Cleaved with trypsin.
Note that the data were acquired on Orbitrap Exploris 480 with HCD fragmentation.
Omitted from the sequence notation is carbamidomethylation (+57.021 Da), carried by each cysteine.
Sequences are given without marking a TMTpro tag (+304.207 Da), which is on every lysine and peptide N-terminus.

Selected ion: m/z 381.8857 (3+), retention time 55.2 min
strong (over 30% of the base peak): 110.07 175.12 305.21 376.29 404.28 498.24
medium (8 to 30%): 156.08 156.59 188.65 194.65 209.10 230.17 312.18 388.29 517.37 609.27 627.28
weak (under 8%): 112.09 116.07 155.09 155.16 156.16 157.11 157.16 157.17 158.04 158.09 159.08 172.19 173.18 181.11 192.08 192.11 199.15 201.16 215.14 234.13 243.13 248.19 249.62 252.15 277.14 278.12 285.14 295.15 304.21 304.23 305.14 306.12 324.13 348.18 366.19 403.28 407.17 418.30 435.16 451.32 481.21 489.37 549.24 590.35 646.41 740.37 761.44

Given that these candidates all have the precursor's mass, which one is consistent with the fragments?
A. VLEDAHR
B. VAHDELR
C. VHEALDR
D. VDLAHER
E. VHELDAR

Option A.

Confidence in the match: 99%
Matched peaks:
m/z 110.07: immonium H
m/z 112.09: immonium R-NH3
m/z 156.59: y2²⁺
m/z 157.11: y1-H2O
m/z 158.09: y1-NH3
m/z 175.12: y1
m/z 181.11: internal AH-CO
m/z 192.11: y3²⁺
m/z 209.10: internal AH
m/z 215.14: internal LE-CO
m/z 243.13: internal LE
m/z 249.62: y4²⁺
m/z 295.15: y2-NH3
m/z 305.14: y5-H2O²⁺
m/z 305.21: whole tag
m/z 312.18: y2
m/z 324.13: internal DAH
m/z 366.19: y3-NH3
m/z 376.29: a1
m/z 404.28: b1
m/z 481.21: y4-NH3
m/z 489.37: a2
m/z 498.24: y4
m/z 517.37: b2
m/z 609.27: y5-H2O
m/z 627.28: y5
m/z 646.41: b3
m/z 740.37: y6
m/z 761.44: b4